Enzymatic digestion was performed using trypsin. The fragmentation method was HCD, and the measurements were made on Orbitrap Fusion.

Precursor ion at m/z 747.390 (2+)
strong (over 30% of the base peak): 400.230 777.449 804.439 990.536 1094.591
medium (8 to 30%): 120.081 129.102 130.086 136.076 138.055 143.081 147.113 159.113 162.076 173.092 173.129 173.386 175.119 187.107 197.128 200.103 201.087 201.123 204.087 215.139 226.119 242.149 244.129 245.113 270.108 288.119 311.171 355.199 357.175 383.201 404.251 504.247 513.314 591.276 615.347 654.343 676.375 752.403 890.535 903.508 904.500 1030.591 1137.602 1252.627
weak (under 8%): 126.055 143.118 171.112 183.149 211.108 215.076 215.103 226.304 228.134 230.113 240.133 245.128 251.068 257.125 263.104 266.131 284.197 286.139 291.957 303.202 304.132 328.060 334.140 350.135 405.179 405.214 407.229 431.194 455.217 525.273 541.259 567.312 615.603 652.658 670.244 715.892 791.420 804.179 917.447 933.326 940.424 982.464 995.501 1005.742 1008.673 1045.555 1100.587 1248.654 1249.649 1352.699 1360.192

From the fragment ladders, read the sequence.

The 2+ precursor ion, m/z 747.390, has neutral mass 1492.765 Da.

y ions read from the C-terminal end; the starting point is water plus a proton (19.018):
y1 175.119: +156.101 = R
y3 400.230: +225.111 = a gap that fits P + Q (order open)
y4 513.314: +113.084 = L/I
y5 676.375: +163.061 = Y
y6 804.439: +128.064 = Q
y7 903.508: +99.069 = V
y8 990.536: +87.028 = S
y9 1137.602: +147.066 = F
y10 1252.627: +115.025 = D
MH+ exceeds the last y ion by 241.15, corresponding to a gap that fits L/I + Q (order open)

b series, N-terminal end first, starting from the mass of a proton (1.007):
b2 143.081: +142.074 = tentatively A + A
b3 242.149: +99.068 = V
b4 357.175: +115.026 = D
b5 504.247: +147.072 = F
b6 591.276: +87.029 = S

Putting the steps together: (142.074 Da)VDFSVQYL(225.111 Da)R. This is not a full sequence. Mass does not tell L from I, so L stands for either.

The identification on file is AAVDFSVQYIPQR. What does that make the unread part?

142.074 = AA (calculated 142.074)
225.111 = PQ (calculated 225.111)
Its calculated mass is 1492.767 Da, and the precursor gives 1492.765.

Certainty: 99%
Fragment assignments: y1 at 175.119, y3 at 400.230, y4 at 513.314, y5 at 676.375, y6 at 804.439, y7 at 903.508, y8 at 990.536, y9 at 1137.602, y10 at 1252.627, b2 at 143.081, b3 at 242.149, b4 at 357.175, b5 at 504.247, b6 at 591.276, y3-NH3 at 383.201, AVD internal at 286.139, DFS internal at 350.135, QYI internal at 405.214, imm. F at 120.081, imm. Y at 136.076